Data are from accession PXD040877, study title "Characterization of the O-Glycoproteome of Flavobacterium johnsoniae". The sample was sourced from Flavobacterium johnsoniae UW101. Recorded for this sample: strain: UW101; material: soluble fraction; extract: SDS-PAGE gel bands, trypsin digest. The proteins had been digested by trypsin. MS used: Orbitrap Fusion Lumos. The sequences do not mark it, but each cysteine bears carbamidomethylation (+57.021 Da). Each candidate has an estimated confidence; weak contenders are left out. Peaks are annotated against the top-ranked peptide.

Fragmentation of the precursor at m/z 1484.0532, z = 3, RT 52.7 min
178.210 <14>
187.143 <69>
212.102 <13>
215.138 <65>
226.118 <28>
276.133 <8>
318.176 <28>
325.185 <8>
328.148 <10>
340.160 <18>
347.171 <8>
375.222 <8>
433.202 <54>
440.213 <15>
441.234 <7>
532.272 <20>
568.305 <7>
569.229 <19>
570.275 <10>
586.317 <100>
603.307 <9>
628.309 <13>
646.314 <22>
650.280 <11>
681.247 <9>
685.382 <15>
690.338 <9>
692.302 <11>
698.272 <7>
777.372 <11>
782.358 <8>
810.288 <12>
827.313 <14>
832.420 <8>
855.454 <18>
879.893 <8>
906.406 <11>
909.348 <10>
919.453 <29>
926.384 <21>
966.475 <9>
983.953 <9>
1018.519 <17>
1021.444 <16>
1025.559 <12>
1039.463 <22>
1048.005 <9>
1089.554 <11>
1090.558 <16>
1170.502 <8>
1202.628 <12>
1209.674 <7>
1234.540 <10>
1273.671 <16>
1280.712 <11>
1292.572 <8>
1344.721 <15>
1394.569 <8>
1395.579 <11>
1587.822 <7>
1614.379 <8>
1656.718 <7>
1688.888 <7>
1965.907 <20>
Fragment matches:
318.176 y(3)
433.202 y(4)
532.272 y(5)
603.307 y(6)
690.338 y(7)
777.372 y(8)
906.406 y(9)
1021.444 y(10)
1234.540 y(12)
1394.569 y(13)
1656.718 y(15)
1965.907 y(18)
215.138 b(2)
187.143 a(2)
325.185 internal-VPQ
340.160 internal-PQN
347.171 internal-AFQ
569.229 internal-PQNND
698.272 internal-PQNNDE
1395.579 y(13) 13C
Peptide call: TIVPQNNDEEVLMEAFQLITAKPVLYVCNVDESSAVN(deam)GNK (0.90)
Formula: C193H309N49O67S2
Matched intensity: 39%
Bond coverage: 13 of 39
Protein: Ribosome-binding ATPase YchF (ychF, A5FH20)
Observed mass: 4449.138 Da
Order not fixed by the main ion series: T1-I2, V3-K22, P23-L25, Y26-V27, N29-V30, G38-K40